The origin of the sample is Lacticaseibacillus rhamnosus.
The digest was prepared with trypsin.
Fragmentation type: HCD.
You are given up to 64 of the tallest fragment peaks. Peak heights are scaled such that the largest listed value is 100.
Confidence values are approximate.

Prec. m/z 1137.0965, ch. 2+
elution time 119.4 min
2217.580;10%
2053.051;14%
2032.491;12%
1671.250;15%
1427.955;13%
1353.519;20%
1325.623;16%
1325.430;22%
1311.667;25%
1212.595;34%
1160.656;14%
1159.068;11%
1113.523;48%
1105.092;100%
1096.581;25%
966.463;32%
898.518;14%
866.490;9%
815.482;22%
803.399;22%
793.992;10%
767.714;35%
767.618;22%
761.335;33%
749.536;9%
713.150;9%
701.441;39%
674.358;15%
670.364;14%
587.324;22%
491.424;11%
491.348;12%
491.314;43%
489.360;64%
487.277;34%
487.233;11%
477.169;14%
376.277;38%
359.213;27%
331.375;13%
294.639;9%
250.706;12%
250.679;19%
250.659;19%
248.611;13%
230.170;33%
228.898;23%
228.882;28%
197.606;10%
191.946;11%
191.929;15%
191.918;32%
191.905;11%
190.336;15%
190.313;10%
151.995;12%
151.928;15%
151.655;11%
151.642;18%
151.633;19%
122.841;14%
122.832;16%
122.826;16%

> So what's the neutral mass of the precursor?
Using (m/z − 1.00728) × 2, the mass is 2272.178 Da.

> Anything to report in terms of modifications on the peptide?
Yes, the peptide carries a TMT 6/10/11-plex tag on the N-terminus, oxidation on M10 and a TMT 6/10/11-plex tag on K15.

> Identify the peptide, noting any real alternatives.
[+229.1629]-EVESEYFVVM[+15.9949]NPDIK[+229.1629]
Conf.: 99%

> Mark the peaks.
230.170 intact tag | 359.213 b1 | 376.277 y1 | 489.360 y2 | 587.324 b3 | 674.358 b4 | 701.441 y4 | 803.399 b5 | 815.482 y5 | 898.518 y6-CH4SO | 966.463 b6 | 1105.092 p-CH4SO++ | 1113.523 b7 | 1160.656 y8 | 1212.595 b8 | 1311.667 b9

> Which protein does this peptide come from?
WelF (welF, Q58Z25), residues 84 to 98.